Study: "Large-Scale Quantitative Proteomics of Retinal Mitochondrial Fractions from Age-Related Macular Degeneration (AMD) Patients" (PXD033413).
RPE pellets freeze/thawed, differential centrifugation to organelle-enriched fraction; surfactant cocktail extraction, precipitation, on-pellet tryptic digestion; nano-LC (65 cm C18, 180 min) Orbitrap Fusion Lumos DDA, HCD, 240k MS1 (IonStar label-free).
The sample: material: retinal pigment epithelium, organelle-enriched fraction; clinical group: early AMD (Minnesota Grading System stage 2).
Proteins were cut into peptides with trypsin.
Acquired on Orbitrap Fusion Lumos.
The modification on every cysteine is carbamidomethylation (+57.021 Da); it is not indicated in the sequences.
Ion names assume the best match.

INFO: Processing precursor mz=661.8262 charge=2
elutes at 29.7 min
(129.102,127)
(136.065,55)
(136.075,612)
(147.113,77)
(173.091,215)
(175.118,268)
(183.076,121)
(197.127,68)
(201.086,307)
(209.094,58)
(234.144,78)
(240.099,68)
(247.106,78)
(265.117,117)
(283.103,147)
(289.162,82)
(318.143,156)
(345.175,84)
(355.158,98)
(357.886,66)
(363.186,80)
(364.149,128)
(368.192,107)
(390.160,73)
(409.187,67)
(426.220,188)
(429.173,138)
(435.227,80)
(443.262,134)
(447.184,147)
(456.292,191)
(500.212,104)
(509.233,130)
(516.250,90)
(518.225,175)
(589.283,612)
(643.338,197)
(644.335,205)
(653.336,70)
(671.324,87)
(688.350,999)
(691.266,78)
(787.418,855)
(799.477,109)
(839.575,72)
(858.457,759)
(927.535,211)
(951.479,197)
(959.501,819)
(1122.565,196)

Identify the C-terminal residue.
Arginine, written R.

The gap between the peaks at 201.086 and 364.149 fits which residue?
Difference 163.063, in line with tyrosine (Y) (residue mass 163.063).

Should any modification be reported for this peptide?
Modifications to report: none.

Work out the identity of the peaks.
imm Y 136.075; a2 173.091; y1 175.118; b2-H2O 183.076; b2 201.086; YT-H2O internal 247.106; YT internal 265.117; y2 289.162; b3 364.149; y3 426.220; b4-H2O 447.184; b5-H2O 518.225; y4 589.283; y5-NH3 671.324; y5 688.350; y6 787.418; y7 858.457; y8 959.501; y9 1122.565

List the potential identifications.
{"EAYTAVVYHNR": "99%"}

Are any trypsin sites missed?
No.

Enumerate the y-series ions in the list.
y1, y2, y3, y4, y5, y6, y7, y8 and y9.

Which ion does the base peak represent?
m/z 688.350: y5, the last 5 residues (VYHNR), charge 1+.

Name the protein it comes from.
Dedicator of cytokinesis protein 7 (DOCK7, Q96N67), residues 614 to 624.